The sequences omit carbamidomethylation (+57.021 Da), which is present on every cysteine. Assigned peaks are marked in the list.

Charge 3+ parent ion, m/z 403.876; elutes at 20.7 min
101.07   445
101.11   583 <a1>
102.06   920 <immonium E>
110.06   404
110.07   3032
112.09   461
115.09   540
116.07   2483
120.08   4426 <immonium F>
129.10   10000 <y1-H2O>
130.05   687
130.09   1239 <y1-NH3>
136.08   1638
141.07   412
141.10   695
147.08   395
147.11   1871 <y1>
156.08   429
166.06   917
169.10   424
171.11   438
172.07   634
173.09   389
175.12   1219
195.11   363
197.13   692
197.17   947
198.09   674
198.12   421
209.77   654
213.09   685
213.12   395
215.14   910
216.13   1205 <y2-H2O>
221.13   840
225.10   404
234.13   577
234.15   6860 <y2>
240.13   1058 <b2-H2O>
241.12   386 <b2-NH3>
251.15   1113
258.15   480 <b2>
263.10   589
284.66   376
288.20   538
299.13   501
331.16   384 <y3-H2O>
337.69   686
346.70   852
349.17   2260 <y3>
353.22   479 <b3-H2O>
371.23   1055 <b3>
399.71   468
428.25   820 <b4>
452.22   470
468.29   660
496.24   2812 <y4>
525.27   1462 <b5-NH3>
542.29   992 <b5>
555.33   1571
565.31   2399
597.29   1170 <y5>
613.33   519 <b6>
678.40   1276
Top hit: KEIGNATFDSK
Conf.: very strong
Modifications: none | Chemical formula: C52H84N14O19 | Calculated mass: 1208.6037 Da | Cleavages seen: 9 of 10 | Stretches of unproven order: K1-E2

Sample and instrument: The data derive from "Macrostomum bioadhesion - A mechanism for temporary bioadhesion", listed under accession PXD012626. The sample derives from Macrostomum lignano. Experimental condition: strain: DV1; material: tail tissue; extract: deglycosylated. The proteins had been digested by Lys-N. The peptide ions were fragmented by HCD; the mass spectrometer was Q Exactive.